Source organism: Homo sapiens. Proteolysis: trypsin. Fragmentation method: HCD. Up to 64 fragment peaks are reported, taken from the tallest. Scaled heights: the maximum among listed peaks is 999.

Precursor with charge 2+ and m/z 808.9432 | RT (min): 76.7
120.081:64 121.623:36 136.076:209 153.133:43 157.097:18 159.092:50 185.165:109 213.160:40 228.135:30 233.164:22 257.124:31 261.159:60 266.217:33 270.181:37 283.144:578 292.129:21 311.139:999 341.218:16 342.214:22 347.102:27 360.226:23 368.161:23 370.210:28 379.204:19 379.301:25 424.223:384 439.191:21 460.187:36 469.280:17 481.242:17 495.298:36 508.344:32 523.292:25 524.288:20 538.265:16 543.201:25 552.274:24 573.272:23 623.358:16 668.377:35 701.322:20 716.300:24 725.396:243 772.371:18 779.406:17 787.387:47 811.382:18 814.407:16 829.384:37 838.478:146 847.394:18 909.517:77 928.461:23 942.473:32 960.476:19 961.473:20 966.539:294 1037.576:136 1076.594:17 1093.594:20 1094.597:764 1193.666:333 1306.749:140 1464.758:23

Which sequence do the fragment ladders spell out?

From precursor m/z 808.9432 and charge 2+, the neutral mass comes to 1615.872 Da.

y fragments, read from the C-terminus, starting with one water and one proton (19.018):
y1 153.133: +134.115 = K(+6.02)
y2 266.217: +113.084 = L/I
y3 379.301: +113.084 = L/I
y4 508.344: +129.043 = E
y5 668.377: +160.033 = C(+57.02)
y6 725.396: +57.019 = G
y7 838.478: +113.082 = L/I
y8 909.517: +71.039 = A
y9 966.539: +57.022 = G
y10 1037.576: +71.037 = A
y11 1094.597: +57.021 = G
y12 1193.666: +99.069 = V
y13 1306.749: +113.083 = L/I
From the last y ion to the whole peptide (MH+): 310.13 = possibly F + Y

b series (read from the N-terminus; start 1.007, a proton):
b2 311.139: +310.132 = possibly F + Y
b3 424.223: +113.084 = L/I
b4 523.292: +99.069 = V
b(n) 779.406: +256.114 = a mass that would fit Q + Q
b(n) 1464.758: +685.352 = a gap, not read here
Delta mass, final b ion to full peptide (MH+ minus water): 134.11 = K(+6.02)

Combined: <gap 310.132>LVGAGALGC[Carbamidomethyl]ELLK[Label:13C(6)]. These steps give only the mass of each gap. I and L are not distinguished.

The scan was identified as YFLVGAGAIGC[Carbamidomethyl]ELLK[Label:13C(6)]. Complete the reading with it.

310.132 = YF (calculated 310.132)
Whole peptide: calculated 1615.874 Da, measured 1615.872.

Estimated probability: 99%
What each peak is:
mz,ion
120.081,immonium F
136.076,immonium Y
153.133,y1
157.097,int(VG)
185.165,int(LV-CO)
213.160,int(LV)
228.135,int(VGA)
233.164,int(FL-CO)
257.124,int(GAGA)
261.159,int(FL)
266.217,y2
270.181,int(LVG)
283.144,a2
311.139,b2
341.218,int(LVGA)
347.102,int(GC[Carbamidomethyl]E)
360.226,int(FLV)
379.301,y3
424.223,b3
460.187,int(IGC[Carbamidomethyl]E)
495.298,a4
508.344,y4
523.292,b4
668.377,y5
725.396,y6
779.406,b8
838.478,y7
909.517,y8
966.539,y9
1037.576,y10
1076.594,y11-H2O
1094.597,y11
1193.666,y12
1306.749,y13
1464.758,b14